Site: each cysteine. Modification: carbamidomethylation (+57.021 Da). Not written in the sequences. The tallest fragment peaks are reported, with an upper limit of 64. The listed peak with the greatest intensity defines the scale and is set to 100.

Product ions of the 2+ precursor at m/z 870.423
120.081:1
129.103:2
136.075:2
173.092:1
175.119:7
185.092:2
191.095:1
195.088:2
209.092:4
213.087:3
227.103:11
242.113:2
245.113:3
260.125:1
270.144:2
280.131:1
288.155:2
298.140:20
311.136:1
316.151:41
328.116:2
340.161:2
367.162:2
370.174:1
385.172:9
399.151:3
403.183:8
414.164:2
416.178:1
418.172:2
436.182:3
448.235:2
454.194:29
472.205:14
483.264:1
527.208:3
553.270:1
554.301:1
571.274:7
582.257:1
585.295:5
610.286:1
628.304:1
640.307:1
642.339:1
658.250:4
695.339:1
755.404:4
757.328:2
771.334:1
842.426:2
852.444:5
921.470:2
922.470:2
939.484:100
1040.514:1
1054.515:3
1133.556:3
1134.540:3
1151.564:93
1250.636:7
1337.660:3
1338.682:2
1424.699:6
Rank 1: [Acetyl]-TTASSVPDPSGLHCLR
How sure: almost certain
Not ruled out: none found
Matched intensity: 86%; Backbone bonds with an ion: 12 of 15; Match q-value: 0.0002; From protein: Threonine synthase (thrC1, A0ABY3YSP5); Residues: 2-17; Residues whose order the peaks leave open: T1-T2, G11-L12, C14-L15
Fragment ions: {"173.092": "internal TA", "175.119": "y1", "185.092": "internal PS", "213.087": "internal PD", "227.103": "b2-H2O", "242.113": "internal PSG", "245.113": "b2", "260.125": "internal TAS", "288.155": "a3", "298.140": "b3-H2O", "316.151": "b3", "385.172": "b4-H2O", "403.183": "b4", "448.235": "y3", "454.194": "internal PDPSG", "472.205": "b5-H2O", "571.274": "b6-H2O", "585.295": "y4", "755.404": "y6", "842.426": "y7", "921.470": "y8-H2O", "939.484": "y8", "1054.515": "y9", "1133.556": "y10-H2O", "1134.540": "y10-NH3", "1151.564": "y10", "1250.636": "y11", "1337.660": "y12", "1424.699": "y13"}

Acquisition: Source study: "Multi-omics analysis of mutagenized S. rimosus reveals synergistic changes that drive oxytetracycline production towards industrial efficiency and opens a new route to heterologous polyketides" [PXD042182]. The sample analysed here came from Streptomyces rimosus subsp. rimosus. Experimental condition: material: cells. The peptides come from proteins digested with trypsin. Spectrometer: Q Exactive HF. Where isotope peaks gave a fragment's charge, it was converted to its singly charged m/z.